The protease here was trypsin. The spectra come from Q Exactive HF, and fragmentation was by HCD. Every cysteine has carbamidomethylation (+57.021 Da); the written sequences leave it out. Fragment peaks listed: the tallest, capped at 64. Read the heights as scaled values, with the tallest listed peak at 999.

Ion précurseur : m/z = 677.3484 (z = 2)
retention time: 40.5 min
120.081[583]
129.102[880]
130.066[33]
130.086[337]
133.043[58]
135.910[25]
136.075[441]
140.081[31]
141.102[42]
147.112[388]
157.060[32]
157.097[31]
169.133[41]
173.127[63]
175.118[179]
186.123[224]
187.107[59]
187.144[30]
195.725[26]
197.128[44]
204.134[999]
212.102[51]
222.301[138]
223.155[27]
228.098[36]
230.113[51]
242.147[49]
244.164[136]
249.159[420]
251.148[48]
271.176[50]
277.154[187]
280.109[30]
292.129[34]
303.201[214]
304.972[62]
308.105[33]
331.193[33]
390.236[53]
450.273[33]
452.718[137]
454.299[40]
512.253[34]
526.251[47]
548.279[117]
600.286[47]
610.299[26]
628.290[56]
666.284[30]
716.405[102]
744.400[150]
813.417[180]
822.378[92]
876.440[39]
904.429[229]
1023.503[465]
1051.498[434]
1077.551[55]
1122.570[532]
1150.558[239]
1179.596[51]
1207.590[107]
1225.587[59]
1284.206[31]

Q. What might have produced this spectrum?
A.
1. YIDRPVCFVGK - 99%

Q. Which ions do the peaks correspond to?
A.
120.081	F immonium
129.102	y1-H2O
130.086	y1-NH3
133.043	C(cam) immonium
136.075	Y immonium
147.112	y1
157.097	int(VG)
169.133	int(PV-CO)
186.123	y2-H2O
187.107	y2-NH3
197.128	int(PV)
204.134	y2
249.159	a2
277.154	b2
280.109	int(CF-CO)
303.201	y3
308.105	int(CF)
450.273	y4
452.718	b7 2+
526.251	b8 2+
548.279	b4
610.299	y5
716.405	a6
744.400	b6
876.440	a7
904.429	b7
1023.503	a8
1051.498	b8
1077.551	y9
1122.570	a9
1150.558	b9
1179.596	a10
1207.590	b10

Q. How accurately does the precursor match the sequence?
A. The calculated m/z comes out at 677.3528, for an error of -6.5 ppm.

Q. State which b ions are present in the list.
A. b2, b4, b6, b7, b8, b9 and b10.

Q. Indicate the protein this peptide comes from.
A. Replication protein A 14 kDa subunit (Rpa3, Q9CQ71), residues 20 to 30.